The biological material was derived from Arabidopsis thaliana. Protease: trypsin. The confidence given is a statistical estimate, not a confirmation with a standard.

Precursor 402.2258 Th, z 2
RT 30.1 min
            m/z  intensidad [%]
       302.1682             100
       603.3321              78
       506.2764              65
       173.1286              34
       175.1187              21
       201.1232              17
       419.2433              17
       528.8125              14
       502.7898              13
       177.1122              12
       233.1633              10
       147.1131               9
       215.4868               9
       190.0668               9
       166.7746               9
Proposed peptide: LSPSMLR (strong)
Modified residues: none
Calculated monoisotopic mass: 802.4371 Da
Explained intensity: 80%
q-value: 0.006
Residues the ladder does not order: L1-S2, M5-L6
Fragment assignments: 173.1286 a2 | 175.1187 y1 | 201.1232 b2 | 302.1682 y5^2 | 419.2433 y3 | 506.2764 y4 | 603.3321 y5